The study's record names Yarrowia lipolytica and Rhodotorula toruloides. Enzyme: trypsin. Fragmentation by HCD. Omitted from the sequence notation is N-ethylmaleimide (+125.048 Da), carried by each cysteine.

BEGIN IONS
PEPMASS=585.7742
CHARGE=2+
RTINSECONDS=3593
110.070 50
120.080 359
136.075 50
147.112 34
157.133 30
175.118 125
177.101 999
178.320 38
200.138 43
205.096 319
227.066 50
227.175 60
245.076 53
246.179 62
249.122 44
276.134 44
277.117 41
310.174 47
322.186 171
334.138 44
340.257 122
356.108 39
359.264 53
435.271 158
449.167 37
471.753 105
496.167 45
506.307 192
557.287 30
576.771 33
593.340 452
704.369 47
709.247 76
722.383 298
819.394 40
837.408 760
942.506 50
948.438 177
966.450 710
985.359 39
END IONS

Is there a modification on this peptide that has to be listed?
Nope.

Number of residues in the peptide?
10 residues in total.

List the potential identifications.
GFEDESALFR
Confidence: very high
Alternatives: none

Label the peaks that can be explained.
y(1) 175.118 | y(2) 322.186 | y(3) 435.271 | y(4) 506.307 | y(5) 593.340 | y(6) 722.383 | y(7) 837.408 | y(8) 966.450 | b(2) 205.096 | b(3) 334.138 | b(4) 449.167 | y(6)-H2O 704.369 | y(7)-H2O 819.394 | y(8)-H2O 948.438 | a(2) 177.101 | precursor-H2O++ 576.771 | internal-ED-H2O 227.066 | internal-ED 245.076 | internal-FE-CO 249.122 | internal-FE 277.117 | immonium F 120.080